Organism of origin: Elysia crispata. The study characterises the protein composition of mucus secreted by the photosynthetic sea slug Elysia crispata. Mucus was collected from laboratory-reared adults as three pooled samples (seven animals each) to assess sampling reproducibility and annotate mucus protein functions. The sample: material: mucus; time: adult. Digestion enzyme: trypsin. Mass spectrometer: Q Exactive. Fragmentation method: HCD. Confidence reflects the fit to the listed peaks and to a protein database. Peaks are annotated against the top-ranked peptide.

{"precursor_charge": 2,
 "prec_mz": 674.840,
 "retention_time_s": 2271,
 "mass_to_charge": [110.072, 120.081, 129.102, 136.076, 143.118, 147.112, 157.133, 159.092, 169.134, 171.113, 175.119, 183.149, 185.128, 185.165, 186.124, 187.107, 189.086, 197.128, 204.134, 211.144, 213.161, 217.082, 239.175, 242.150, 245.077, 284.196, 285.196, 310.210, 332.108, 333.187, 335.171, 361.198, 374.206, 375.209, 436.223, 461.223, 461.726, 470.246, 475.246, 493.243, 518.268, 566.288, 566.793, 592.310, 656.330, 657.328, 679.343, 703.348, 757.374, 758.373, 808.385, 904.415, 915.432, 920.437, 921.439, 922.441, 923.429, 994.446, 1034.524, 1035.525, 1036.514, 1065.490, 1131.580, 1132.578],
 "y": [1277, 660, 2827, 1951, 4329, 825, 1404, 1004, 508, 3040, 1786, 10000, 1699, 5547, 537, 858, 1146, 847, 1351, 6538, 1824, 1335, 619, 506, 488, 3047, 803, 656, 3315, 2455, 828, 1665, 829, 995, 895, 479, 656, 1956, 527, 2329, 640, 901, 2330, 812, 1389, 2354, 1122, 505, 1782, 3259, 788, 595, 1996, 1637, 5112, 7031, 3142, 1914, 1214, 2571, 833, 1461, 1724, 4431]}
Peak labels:
147.112  y1 +K
204.134  y2 +G
335.171  y3 +M
436.223  y4 +T
493.243  y5 +G
592.310  y6 +V
679.343  y7 +S
808.385  y8 +E
994.446  y10 +AD
1065.490  y11 +A
171.113  b2 +GI
284.196  b3 +L
757.374  b8
129.102  y1-H2O
186.124  y2-H2O
187.107  y2-NH3
143.118  a2
332.108  internal DES
Sequences that fit:
  GILAADESVGTMGK (very high, 99%)
Mods: none | Calculated mass: 1347.6704 Da | Share of listed intensity explained: 26% | Bonds covered: 11 of 13 | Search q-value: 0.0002 | Source protein: Fructose-bisphosphate aldolase (RRG08_045548, A0AAE1AD25) | Order not fixed by the main ion series: G1-I2, A5-D6